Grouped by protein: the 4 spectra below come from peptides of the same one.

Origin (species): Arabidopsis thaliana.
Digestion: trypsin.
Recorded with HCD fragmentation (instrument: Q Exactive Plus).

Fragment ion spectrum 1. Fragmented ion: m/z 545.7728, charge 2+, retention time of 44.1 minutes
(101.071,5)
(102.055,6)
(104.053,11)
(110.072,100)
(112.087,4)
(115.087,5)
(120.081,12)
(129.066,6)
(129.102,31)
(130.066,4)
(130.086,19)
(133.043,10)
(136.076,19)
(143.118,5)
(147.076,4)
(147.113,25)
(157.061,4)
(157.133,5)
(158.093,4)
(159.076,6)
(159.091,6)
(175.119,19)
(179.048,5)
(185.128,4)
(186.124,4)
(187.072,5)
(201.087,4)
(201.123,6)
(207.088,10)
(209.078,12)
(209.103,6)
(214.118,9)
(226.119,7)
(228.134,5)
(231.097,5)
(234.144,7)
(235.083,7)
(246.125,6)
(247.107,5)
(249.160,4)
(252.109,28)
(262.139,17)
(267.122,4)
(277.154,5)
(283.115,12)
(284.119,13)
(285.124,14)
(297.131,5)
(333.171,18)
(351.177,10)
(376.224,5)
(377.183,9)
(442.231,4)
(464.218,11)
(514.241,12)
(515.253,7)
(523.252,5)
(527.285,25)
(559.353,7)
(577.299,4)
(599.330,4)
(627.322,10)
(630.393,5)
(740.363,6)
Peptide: HNVYIMADK
Estimated probability: 99%
Explained peaks: imm. H 110.072; y1-H2O 129.102; b2 252.109; y1 147.113; y1-NH3 130.086; imm. Y 136.076; y3 333.171; y2 262.139; b4 514.241; y4 464.218; imm. M 104.053; b5 627.322; b3 351.177; internal-NVY 377.183; internal-NV 214.118; b2-NH3 235.083; internal-AD-CO 159.076; y6 740.363; internal-AD 187.072; internal-YI 277.154; internal-VYI 376.224; internal-NV-CO 186.124; y5 577.299; a5 599.330; internal-YI-CO 249.160

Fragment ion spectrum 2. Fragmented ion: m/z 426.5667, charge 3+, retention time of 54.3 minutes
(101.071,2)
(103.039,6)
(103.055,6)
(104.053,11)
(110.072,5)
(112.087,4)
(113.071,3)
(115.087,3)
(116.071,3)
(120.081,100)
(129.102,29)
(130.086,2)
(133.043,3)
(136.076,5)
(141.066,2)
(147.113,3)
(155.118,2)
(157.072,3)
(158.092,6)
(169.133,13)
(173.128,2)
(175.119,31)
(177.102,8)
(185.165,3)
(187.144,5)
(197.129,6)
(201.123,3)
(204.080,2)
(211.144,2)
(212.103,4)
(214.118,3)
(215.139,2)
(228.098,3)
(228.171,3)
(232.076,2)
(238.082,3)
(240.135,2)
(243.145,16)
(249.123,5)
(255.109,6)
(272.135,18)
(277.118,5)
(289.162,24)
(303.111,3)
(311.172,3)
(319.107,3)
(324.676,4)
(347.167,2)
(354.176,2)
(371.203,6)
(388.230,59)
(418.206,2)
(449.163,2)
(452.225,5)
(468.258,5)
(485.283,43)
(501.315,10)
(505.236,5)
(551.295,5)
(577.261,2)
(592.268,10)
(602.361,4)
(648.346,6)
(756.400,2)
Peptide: VKFEGDTLVNR
Estimated probability: 99%
Explained peaks: imm. F 120.081; y3 388.230; y1 175.119; y2 289.162; y2-NH3 272.135; y4 501.315; y1-NH3 158.092; y3-NH3 371.203; internal-TL-H2O 197.129; internal-TL-CO 187.144; internal-FE-CO 249.123; y8++ 452.225; internal-FE 277.118; imm. R-NH3 112.087; y5 602.361; internal-VN 214.118; b2 228.171; b2-NH3 211.144; y7-H2O 756.400; internal-TL 215.139; internal-FEGD 449.163

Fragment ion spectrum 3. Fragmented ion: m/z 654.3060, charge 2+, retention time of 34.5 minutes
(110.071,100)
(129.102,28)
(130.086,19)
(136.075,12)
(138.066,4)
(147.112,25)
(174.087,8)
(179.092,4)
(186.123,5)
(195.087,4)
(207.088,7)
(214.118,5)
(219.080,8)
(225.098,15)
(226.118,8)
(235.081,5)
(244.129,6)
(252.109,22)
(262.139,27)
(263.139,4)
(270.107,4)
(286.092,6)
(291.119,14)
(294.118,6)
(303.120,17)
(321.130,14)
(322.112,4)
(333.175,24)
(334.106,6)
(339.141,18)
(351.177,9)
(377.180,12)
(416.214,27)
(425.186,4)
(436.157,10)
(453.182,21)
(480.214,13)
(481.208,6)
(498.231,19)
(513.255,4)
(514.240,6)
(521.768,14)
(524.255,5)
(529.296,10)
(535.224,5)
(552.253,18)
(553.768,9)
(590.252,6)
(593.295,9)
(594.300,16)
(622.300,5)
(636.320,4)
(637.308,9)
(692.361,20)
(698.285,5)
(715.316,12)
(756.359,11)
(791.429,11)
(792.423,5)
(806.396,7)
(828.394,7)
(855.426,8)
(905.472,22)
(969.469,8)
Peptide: NSHNVYIM(+15.99)ADK
Estimated probability: 99%
Explained peaks: imm. H 110.071; y1-H2O 129.102; y2 262.139; y4-CH4SO 416.214; y1 147.112; y3 333.175; internal-HN 252.109; y8-CH4SO 905.472; b4 453.182; y6-CH4SO 692.361; y1-NH3 130.086; b5 552.253; b3 339.141; internal-SH 225.098; y9-CH4SO++ 521.768; b3-H2O 321.130; y4 480.214; imm. Y 136.075; b6 715.316; internal-NVY 377.180; y7-CH4SO 791.429; y6 756.359; y5-CH4SO 529.296; b4-NH3 436.157; internal-HNV 351.177; y5 593.295; y9++ 553.768; y8 969.469; a2 174.087; y7 855.426; internal-M(+15.99)A 219.080; internal-SH-H2O 207.088; b7 828.394; y2-H2O 244.129; internal-M(+15.99)AD 334.106; internal-HNVY 514.240; a5 524.255; b5-NH3 535.224; b6-NH3 698.285; internal-NV 214.118; internal-NV-CO 186.123; internal-VY 263.139; b3-NH3 322.112; a4 425.186

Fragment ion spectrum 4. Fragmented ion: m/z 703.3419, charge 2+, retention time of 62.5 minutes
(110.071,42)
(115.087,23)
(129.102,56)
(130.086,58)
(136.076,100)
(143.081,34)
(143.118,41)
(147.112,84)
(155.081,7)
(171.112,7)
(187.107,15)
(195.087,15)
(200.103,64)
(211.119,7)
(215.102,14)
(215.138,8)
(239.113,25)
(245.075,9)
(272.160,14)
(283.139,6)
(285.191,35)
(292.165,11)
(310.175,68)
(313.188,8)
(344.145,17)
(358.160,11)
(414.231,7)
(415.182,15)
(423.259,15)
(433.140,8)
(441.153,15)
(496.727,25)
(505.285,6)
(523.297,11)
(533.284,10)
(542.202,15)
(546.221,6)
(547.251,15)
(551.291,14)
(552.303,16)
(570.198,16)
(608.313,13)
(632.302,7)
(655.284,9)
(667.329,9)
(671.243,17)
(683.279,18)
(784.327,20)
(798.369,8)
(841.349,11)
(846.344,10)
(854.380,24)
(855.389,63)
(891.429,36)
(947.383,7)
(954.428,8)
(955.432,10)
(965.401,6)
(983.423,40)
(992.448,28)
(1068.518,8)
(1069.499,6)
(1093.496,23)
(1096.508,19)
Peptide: AAGITHGMDELYK
Estimated probability: 99%
Explained peaks: imm. Y 136.076; y1 147.112; y2 310.175; b3 200.103; y7 855.389; y1-NH3 130.086; y1-H2O 129.102; imm. H 110.071; internal-GI-CO 143.118; b10 983.423; a4 285.191; b2 143.081; y8 992.448; y8++ 496.727; internal-TH 239.113; b9 854.380; a2 115.087; y9 1093.496; b11 1096.508; y4 552.303; internal-HG 195.087; internal-HGMD 441.153; y3 423.259; y9++ 547.251; b6 551.291; internal-GIT 272.160; b7 608.313; y2-H2O 292.165; a6 523.297; internal-DEL 358.160; b6-H2O 533.284; a10 955.432; y5 667.329; internal-DE 245.075; y6 798.369; a11 1068.518; internal-IT 215.138; internal-GMDE 433.140; b4 313.188; internal-GI 171.112; y11++ 632.302; b5 414.231; internal-TH-CO 211.119

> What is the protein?
Green fluorescent protein (GFP, P42212, Aequorea victoria).

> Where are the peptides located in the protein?
VKFEGDTLVNR (112-122), NSHNVYIMADK (146-156), HNVYIMADK (148-156), AAGITHGMDELYK (226-238).

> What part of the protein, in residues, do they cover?
Of 238 residues, they cover 35 (15%).